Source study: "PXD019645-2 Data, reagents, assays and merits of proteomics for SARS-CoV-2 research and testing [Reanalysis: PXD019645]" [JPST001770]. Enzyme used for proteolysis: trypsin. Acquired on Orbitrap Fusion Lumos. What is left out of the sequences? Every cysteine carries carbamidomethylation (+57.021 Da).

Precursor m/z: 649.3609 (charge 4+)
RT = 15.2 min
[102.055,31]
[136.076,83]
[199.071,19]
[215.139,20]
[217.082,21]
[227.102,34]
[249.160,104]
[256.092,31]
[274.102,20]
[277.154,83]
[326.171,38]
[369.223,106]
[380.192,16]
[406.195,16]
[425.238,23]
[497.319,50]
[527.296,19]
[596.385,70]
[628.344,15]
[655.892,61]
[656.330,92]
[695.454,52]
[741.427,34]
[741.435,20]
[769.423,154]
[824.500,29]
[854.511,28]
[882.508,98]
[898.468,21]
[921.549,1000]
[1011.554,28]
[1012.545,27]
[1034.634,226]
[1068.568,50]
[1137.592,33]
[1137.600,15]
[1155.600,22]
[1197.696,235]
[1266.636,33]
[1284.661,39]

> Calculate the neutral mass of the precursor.
2593.414 Da, calculated as (m/z − 1.00728) × 4.

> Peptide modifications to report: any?
No modifications to list.

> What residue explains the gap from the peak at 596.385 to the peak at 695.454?
They sit 99.069 apart, and that matches valine (V) (residue mass 99.068).

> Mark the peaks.
m/z 921.549: y8
m/z 1197.696: y10
m/z 1034.634: y9
m/z 769.423: b6
m/z 369.223: y3
m/z 249.160: y4++
m/z 882.508: b7
m/z 277.154: b2
m/z 136.076: imm. Y
m/z 596.385: y5
m/z 655.892: y11++
m/z 695.454: y6
m/z 497.319: y4
m/z 1068.568: b9
m/z 326.171: int(PEV)
m/z 741.427: a6
m/z 227.102: int(PE)
m/z 1137.592: b10-H2O
m/z 1266.636: b11-H2O
m/z 102.055: imm. E
m/z 256.092: int(EGS-H2O)
m/z 824.500: y7
m/z 1011.554: b8
m/z 854.511: a7
m/z 425.238: int(PEVV)
m/z 1155.600: b10
m/z 217.082: int(SE)
m/z 274.102: int(EGS)
m/z 199.071: int(SE-H2O)
m/z 527.296: b4
m/z 406.195: int(EIY)
m/z 380.192: int(LHE)

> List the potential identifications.
1) LYLHELLEGSEIYLPEVVKPPR (near certain, 99%)

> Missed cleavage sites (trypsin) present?
It has none.

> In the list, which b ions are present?
b2, b4, b6, b7, b8, b9 and b10.